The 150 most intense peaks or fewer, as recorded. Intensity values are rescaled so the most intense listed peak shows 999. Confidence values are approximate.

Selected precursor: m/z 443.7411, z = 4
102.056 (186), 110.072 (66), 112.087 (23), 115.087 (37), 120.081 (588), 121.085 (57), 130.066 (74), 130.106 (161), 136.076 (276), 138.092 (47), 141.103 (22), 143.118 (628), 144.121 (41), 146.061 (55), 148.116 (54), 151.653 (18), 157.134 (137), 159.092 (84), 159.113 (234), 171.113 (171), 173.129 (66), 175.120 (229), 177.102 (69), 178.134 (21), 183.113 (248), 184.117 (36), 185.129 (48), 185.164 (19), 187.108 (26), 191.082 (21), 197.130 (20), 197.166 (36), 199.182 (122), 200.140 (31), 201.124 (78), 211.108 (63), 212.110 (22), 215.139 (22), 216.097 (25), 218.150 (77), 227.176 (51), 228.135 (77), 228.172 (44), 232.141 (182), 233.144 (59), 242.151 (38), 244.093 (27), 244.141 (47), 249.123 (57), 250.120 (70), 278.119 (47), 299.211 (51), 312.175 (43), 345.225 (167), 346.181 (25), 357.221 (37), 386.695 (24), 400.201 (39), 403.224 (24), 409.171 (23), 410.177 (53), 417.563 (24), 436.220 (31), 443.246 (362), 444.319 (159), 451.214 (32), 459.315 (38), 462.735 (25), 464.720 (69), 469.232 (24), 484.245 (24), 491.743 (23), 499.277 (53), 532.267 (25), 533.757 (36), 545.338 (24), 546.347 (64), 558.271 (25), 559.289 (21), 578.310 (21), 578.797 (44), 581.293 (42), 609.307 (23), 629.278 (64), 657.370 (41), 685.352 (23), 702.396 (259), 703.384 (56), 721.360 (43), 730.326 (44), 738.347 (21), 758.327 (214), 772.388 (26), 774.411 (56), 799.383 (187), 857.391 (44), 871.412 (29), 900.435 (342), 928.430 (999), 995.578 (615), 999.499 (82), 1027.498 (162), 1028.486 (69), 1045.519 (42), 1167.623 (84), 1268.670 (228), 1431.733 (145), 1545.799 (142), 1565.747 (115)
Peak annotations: 175.12 y1+ +R, 995.58 y8+, 1167.62 y10+ +GD, 1268.67 y11+ +T, 1431.73 y12+ +Y, 1545.80 y13+ +N, 227.18 b2+ +IL, 199.18 a2+, 102.06 imm. E, 110.07 imm. H, 112.09 imm. R-NH3, 136.08 imm. Y
Candidates, best first:
1) ILNYTGDHRAETILR	90%
Modifications: none | Calculated monoisotopic mass: 1770.9377 Da | Precursor error: -1.3 ppm | Bond coverage: 6 of 14 | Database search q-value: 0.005 | From protein: Uncharacterized HTH-type transcriptional regulator YdhC (ydhC, O05494) | Observed mass: 1770.935 Da

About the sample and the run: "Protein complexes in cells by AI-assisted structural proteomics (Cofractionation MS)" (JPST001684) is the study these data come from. Organism: Bacillus subtilis subsp. subtilis str. 168. Sample conditions: strain: 168. The digestion used trypsin. MS used: Q Exactive.